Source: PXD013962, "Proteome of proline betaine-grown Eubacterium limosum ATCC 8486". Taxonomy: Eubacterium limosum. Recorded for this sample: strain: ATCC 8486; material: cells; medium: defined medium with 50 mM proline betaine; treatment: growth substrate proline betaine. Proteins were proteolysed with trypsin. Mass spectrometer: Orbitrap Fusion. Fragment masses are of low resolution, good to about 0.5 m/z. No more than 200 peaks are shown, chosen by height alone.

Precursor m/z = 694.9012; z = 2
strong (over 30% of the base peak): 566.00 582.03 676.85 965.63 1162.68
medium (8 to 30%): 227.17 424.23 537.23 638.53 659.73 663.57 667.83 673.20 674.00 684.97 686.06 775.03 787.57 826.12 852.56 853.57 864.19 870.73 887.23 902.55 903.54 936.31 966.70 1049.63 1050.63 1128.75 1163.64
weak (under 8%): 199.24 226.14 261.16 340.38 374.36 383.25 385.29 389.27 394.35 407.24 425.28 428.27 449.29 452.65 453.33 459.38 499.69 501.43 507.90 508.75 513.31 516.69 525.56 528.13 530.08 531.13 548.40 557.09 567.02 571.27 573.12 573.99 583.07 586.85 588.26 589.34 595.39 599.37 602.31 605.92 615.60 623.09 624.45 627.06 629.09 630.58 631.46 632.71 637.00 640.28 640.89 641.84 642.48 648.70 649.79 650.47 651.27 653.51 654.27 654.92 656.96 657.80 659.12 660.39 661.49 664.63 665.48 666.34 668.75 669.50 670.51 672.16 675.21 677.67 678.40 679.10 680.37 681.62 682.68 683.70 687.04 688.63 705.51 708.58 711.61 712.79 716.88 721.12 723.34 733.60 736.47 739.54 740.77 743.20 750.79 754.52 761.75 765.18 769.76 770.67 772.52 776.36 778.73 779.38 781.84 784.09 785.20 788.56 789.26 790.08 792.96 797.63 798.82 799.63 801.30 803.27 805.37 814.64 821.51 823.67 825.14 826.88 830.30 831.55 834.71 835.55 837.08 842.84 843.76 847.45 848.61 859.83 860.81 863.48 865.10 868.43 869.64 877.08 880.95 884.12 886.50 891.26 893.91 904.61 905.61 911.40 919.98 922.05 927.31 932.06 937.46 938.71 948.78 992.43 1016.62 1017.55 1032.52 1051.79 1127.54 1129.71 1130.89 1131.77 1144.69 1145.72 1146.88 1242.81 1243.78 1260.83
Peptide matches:
#1 LILFDHLIYNK, probability 99%
Modified residues: none
Elemental formula: C68H105N15O16
Matched intensity: 36%
Backbone bonds with an ion: 10 of 10
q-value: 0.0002
Protein: HipA-like kinase domain-containing protein (B2M23_20740, A0AAC9QYH1)
Residues: 118-128
Organism: Eubacterium limosum
Fragment matches: y(2) = 261.16 | y(3) = 424.23 | y(4) = 537.23 | y(5) = 650.47 | y(6) = 787.57 | y(7) = 902.55 | y(8) = 1049.63 | y(9) = 1162.68 | y(9)^2 = 582.03 | y(10)^2 = 638.53 | b(2) = 227.17 | b(3) = 340.38 | b(6) = 739.54 | b(7) = 852.56 | b(8) = 965.63 | b(9) = 1128.75 | b(10) = 1242.81 | a(2) = 199.24 | a(4) = 459.38 | precursor-18^2 = 686.06 | y(3) iso1 = 425.28 | y(6) iso1 = 788.56 | b(7) iso1 = 853.57 | y(7) iso1 = 903.54 | b(8) iso1 = 966.70 | y(8) iso1 = 1050.63 | b(9) iso1 = 1129.71 | y(9) iso1 = 1163.64